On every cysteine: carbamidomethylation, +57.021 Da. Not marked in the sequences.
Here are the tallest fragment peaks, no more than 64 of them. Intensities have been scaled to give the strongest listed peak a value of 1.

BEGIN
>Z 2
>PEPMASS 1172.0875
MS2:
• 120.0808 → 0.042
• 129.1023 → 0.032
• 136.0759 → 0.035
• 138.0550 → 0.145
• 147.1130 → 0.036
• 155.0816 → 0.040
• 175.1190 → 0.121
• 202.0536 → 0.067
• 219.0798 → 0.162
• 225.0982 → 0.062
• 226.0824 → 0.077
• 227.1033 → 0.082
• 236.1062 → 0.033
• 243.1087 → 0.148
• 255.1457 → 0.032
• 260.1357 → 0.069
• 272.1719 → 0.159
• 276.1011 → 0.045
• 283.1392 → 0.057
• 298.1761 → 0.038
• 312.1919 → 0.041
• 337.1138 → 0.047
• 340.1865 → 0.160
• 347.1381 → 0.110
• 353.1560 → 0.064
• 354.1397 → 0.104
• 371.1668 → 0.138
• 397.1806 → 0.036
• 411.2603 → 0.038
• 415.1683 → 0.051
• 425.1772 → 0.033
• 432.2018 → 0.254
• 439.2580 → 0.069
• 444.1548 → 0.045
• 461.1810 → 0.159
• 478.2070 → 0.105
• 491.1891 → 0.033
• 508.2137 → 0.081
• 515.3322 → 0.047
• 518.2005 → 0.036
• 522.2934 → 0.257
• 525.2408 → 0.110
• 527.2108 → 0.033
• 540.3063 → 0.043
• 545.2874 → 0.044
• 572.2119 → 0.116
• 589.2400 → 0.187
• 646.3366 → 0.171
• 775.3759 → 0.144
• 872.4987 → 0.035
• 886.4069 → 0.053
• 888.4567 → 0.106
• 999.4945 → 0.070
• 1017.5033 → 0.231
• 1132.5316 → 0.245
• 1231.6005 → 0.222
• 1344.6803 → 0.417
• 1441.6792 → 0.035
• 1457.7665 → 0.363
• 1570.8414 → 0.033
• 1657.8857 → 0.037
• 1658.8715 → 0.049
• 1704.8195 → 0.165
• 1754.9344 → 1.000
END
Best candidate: AM[Oxidation]QNQPSIILVDEIETICPR
Conf.: confident, 99%
Modified residues: oxidation on M2; Monoisotopic mass: 2342.1610 Da; Explained intensity: 71%; Measured neutral mass: 2342.160 Da; Residues the ladder does not order: A1-M2
Fragment ions:
| m/z | ion |
|---|---|
| 155.0816 | b2-CH4SO |
| 175.1190 | y1 |
| 219.0798 | b2 |
| 243.1087 | int(QN) |
| 255.1457 | y2-NH3 |
| 272.1719 | y2 |
| 276.1011 | int(M[Oxidation]Q) |
| 283.1392 | b3-CH4SO |
| 298.1761 | int(PSI) |
| 347.1381 | b3 |
| 371.1668 | int(QNQ) |
| 397.1806 | b4-CH4SO |
| 411.2603 | int(PSII) |
| 432.2018 | y3 |
| 444.1548 | b4-NH3 |
| 461.1810 | b4 |
| 518.2005 | int(M[Oxidation]QNQ) |
| 525.2408 | b5-CH4SO |
| 545.2874 | y4 |
| 572.2119 | b5-NH3 |
| 589.2400 | b5 |
| 646.3366 | y5 |
| 775.3759 | y6 |
| 886.4069 | b8 |
| 888.4567 | y7 |
| 999.4945 | b9 |
| 1017.5033 | y8 |
| 1132.5316 | y9 |
| 1231.6005 | y10 |
| 1344.6803 | y11 |
| 1457.7665 | y12 |
| 1570.8414 | y13 |
| 1657.8857 | y14 |
| 1754.9344 | y15 |

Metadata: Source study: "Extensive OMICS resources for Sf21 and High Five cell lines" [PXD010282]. Organisms in this study: Spodoptera frugiperda and Trichoplusia ni. Conditions of this sample: strain: Sf21; material: cells; extract: tryptic peptides, high pH reversed-phase prefractionated; method: MaxQuant Andromeda peak list, HCD FTMS. Digested with trypsin. Processing: isotope clusters collapsed and converted to charge 1; other peaks left as measured.